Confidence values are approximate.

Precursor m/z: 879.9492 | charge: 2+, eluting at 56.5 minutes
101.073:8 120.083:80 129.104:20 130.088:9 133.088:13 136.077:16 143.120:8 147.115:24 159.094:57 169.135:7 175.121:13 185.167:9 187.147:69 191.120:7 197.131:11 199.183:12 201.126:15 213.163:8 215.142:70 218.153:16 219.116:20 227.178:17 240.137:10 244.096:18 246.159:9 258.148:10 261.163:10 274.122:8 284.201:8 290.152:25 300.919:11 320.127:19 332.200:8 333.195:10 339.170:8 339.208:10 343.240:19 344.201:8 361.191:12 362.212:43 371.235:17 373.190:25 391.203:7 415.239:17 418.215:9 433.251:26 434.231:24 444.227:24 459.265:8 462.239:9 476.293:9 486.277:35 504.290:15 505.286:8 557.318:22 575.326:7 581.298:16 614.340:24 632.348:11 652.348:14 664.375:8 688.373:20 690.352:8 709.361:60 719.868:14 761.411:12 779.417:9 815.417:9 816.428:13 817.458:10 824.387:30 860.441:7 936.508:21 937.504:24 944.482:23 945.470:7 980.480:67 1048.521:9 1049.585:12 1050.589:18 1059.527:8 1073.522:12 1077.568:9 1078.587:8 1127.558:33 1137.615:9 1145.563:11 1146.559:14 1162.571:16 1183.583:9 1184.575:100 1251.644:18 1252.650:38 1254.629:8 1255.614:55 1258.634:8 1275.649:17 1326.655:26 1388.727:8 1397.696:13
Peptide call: TIFAAAGFVGN[Deamidated]GAFSEAK
Chance of being right: 98%
Alternatives: none
Mods: deamidation on N11 | Formula: C81H119N19O25 | Monoisotopic mass: 1757.8625 Da | Error: +12.2 ppm | Bonds covered: 13 of 17 | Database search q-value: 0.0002 | Residues whose order the peaks leave open: T1-I2, V9-G10, G12-A13, S15-E16
Assignments:
120.083: immonium F
129.104: y1-H2O
130.088: y1-NH3
147.115: y1
187.147: a2
191.120: int. FA-CO
197.131: b2-H2O
201.126: y2-NH3
215.142: b2
218.153: y2
219.116: int. FA
244.096: int. N[Deamidated]GA
261.163: int. IF
290.152: int. FAA
332.200: int. IFA
344.201: b3-H2O
361.191: int. FAAA
362.212: b3
415.239: b4-H2O
433.251: b4
434.231: y4
476.293: a5
486.277: b5-H2O
504.290: b5
557.318: b6-H2O
575.326: b6
581.298: y5
614.340: b7-H2O
632.348: b7
709.361: y7
761.411: b8-H2O
779.417: b8
824.387: y8
980.480: y10
1127.558: y11
1184.575: y12
1255.614: y13
1326.655: y14
1397.696: y15

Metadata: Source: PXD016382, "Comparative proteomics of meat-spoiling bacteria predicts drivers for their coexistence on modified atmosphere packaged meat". Sample details: material: bacterial cells; medium: meat simulation medium; time: exponential growth phase. The peptides come from proteins digested with trypsin. Acquisition details: instrument Q Exactive HF-X, fragmentation HCD.